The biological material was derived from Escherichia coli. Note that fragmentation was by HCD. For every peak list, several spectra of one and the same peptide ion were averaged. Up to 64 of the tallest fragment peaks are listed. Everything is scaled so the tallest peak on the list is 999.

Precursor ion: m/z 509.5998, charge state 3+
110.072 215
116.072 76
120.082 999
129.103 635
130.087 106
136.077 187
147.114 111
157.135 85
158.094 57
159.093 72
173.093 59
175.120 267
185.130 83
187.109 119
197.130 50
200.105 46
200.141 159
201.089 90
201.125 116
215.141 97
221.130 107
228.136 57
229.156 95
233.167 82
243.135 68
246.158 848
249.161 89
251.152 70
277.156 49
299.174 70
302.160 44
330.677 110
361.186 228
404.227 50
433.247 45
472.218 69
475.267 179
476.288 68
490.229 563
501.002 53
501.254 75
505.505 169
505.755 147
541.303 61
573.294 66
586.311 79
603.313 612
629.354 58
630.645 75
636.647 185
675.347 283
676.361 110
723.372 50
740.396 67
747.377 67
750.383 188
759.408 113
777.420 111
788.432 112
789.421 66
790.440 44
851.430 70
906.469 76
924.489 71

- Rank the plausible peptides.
  AKYIAETFLEDAR
P(correct): 99%

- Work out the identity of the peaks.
  120.082: imm. F
136.077: imm. Y
157.135: IA-CO internal
158.094: y1-NH3
173.093: AE-CO internal
175.120: y1
185.130: IA internal
200.141: b2
201.089: AE internal
215.141: LE-CO internal
243.135: LE internal
246.158: y2
249.161: YI-CO internal
277.156: YI internal
302.160: y5++
361.186: y3
472.218: y4-H2O
476.288: b4
490.229: y4
603.313: y5
750.383: y6
759.408: b7-H2O
777.420: b7
851.430: y7
924.489: b8

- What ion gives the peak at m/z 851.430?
  The peak at m/z 851.430 comes from y7, that is, the last 7 residues (TFLEDAR), charge 1+.

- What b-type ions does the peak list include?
  b2, b4, b7 and b8.

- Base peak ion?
  Identity of m/z 120.082: imm. F - the immonium ion of phenylalanine.